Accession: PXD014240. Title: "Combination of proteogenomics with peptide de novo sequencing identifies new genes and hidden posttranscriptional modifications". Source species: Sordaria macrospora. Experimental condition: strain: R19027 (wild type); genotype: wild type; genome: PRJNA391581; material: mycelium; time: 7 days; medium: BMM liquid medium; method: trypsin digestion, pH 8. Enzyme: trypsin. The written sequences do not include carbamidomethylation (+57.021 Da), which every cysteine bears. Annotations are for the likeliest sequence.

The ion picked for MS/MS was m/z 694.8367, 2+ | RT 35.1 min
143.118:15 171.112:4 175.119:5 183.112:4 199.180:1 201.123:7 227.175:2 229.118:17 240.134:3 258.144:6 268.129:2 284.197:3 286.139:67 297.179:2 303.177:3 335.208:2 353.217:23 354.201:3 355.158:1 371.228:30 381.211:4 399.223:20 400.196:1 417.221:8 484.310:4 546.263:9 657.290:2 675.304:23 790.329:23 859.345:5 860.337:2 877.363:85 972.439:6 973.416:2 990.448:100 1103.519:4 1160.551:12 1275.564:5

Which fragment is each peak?
175.12: y1 +R
303.18: y2 +Q
417.22: y3 +N
546.26: y4 +E
675.30: y5 +E
790.33: y6 +D
877.36: y7 +S
990.45: y8 +L
1103.52: y9 +I
1160.55: y10 +G
1275.56: y11 +D
229.12: b2 +LD
286.14: b3 +G
399.22: b4 +I
972.44: b9
400.20: y3-NH3
657.29: y5-H2O
859.35: y7-H2O
860.34: y7-NH3
973.42: y8-NH3
268.13: b3-H2O
381.21: b4-H2O
201.12: a2
258.14: a3
371.23: a4
143.12: GI-CO internal
171.11: GI internal
199.18: IL-CO internal
227.18: IL internal
284.20: GIL internal

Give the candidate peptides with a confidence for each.
LDGILSDEENQR
Certainty: 99%

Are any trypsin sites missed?
None.

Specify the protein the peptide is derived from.
N-acetyltransferase domain-containing protein (SMACR_04641, A0A8S8ZBM8), residues 79 to 90.

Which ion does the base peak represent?
The signal at m/z 990.448 is annotated y8: the last 8 residues (LSDEENQR), charge 1+.

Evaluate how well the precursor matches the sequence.
With a calculated m/z of 694.8362, the error comes to +0.7 ppm.